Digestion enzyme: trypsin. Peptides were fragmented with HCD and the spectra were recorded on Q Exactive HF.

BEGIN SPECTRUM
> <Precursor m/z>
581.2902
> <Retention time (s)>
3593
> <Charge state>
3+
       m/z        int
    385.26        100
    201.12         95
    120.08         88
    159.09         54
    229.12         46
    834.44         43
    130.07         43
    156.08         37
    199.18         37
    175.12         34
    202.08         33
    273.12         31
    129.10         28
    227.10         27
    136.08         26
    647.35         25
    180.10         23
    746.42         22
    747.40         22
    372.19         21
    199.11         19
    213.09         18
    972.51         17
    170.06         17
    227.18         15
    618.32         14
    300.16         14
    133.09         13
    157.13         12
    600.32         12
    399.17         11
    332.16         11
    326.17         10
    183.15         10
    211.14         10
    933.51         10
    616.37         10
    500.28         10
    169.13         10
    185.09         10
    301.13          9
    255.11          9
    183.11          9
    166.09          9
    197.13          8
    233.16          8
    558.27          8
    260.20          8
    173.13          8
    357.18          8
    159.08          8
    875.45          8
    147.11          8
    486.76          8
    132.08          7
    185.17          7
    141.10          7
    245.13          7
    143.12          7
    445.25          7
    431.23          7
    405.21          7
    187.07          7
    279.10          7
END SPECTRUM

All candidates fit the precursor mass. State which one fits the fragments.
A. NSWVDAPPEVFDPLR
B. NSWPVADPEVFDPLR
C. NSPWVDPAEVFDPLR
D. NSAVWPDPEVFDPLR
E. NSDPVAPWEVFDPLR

Candidate D.

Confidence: 0.99
Marked peaks:
120.08  imm F
159.09  imm W
175.12  y1
202.08  b2
245.13  a3
255.11  b3-H2O
273.12  b3
326.17  internal PEV
372.19  b4
385.26  y3
486.76  y8++
500.28  y4
558.27  b5
647.35  y5
746.42  y6
875.45  y7
972.51  y8